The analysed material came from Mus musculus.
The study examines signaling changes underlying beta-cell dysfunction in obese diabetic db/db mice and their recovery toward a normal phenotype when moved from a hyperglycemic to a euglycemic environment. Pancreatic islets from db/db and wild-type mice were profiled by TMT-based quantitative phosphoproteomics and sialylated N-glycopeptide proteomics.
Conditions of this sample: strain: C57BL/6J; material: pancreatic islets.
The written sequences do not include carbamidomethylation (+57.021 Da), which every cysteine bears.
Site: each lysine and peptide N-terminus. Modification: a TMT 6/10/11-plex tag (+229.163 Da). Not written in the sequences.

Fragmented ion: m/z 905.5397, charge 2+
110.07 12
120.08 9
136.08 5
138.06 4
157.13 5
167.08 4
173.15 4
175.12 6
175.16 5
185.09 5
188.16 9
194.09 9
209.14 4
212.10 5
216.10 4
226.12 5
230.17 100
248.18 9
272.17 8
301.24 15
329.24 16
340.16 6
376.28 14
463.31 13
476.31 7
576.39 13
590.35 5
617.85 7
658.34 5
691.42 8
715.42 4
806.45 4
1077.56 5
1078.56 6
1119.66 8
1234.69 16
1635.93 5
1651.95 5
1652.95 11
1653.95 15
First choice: VFNGKDN[Deamidated]ISK, probability 0.99
Modified residues: deamidation on N7
Precursor mass error: +2.4 ppm
Explained intensity: 59%
Source protein: Platelet glycoprotein 4 (Cd36, Q08857)
Species: Mus musculus
Observed mass: 1809.065 Da
Stretches of unproven order: G4-K5
Peak labels: 120.08 (immonium F) | 230.17 (intact tag) | 301.24 (a_1) | 329.24 (b_1) | 376.28 (y_1) | 463.31 (y_2) | 476.31 (b_2) | 576.39 (y_3) | 590.35 (b_3) | 617.85 (b_7^2) | 691.42 (y_4) | 806.45 (y_5) | 1119.66 (b_6) | 1234.69 (b_7)